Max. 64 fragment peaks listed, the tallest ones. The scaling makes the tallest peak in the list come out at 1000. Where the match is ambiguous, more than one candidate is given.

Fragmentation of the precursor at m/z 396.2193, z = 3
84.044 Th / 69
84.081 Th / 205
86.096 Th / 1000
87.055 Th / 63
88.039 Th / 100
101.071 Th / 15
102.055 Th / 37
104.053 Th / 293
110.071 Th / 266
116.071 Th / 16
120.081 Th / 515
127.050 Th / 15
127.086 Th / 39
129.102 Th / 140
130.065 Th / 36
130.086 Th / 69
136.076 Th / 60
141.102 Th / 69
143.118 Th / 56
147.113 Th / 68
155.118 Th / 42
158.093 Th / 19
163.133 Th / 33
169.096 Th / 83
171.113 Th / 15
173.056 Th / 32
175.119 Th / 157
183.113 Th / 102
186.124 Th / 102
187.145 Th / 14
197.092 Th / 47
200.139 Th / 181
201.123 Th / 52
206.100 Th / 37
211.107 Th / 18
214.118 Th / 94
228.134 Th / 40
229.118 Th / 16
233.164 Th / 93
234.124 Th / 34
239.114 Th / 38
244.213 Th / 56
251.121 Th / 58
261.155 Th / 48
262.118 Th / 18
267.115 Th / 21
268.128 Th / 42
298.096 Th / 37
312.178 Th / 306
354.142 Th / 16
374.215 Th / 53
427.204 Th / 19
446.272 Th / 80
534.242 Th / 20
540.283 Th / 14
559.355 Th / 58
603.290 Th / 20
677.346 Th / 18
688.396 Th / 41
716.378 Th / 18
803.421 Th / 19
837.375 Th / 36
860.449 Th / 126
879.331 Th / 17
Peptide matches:
- VNLGDELK(+57.02)NK 75%
Explained peaks: 147.11 y1 +K, 261.16 y2 +N, 446.27 y3 +K(+57.02), 559.36 y4 +L, 688.40 y5 +E, 803.42 y6 +D, 860.45 y7 +G, 214.12 b2 +VN, 129.10 y1-H2O, 130.09 y1-NH3, 197.09 b2-NH3, 186.12 a2, 84.04 immonium E-H2O, 84.08 immonium K-NH3, 86.10 immonium L/I, 87.06 immonium N, 88.04 immonium D, 102.06 immonium E

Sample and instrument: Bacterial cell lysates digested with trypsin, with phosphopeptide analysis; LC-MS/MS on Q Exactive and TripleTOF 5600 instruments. Experimental condition: organism: Helicobacter pylori. Proteolytic enzyme: trypsin.